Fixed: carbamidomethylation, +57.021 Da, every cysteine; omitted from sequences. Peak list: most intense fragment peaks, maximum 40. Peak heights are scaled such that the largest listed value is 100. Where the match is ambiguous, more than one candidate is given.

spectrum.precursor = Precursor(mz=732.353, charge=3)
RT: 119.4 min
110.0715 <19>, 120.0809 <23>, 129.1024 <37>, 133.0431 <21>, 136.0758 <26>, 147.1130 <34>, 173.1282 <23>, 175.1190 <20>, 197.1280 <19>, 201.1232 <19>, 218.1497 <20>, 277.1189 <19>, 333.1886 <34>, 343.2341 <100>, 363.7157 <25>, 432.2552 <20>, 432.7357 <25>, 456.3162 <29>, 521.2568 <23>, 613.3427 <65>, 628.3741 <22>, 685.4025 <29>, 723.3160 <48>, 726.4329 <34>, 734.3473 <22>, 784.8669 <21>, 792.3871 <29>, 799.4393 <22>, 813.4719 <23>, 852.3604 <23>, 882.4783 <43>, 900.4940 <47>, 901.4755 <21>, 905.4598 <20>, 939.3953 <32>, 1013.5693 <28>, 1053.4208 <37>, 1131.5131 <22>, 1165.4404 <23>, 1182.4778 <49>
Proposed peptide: RASQGLLSSIENSESDSSEAK
Assignment confidence: 99%
Modifications: none; Molecular formula: C87H147N27O39; Backbone bonds with an ion: 12 of 20; From protein: Telomere-associated protein RIF1 (RIF1, Q5UIP0); Protein's organism: Homo sapiens; Precursor neutral mass: 2194.037 Da
Fragment ions: y1-H2O (129.1024); y1 (147.1130); y2-NH3 (201.1232); y2 (218.1497); b7++ (363.7157); y5 (521.2568); b6 (613.3427); y7 (723.3160); b7 (726.4329); b8 (813.4719); y8 (852.3604); b9-H2O (882.4783); b9 (900.4940); y9 (939.3953); b10 (1013.5693); y10 (1053.4208); y11-NH3 (1165.4404); y11 (1182.4778)

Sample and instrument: This one is from Homo sapiens. Sample details: material: cell line; strain: IOSE7675. Protease: trypsin. Fragmentation mode: HCD.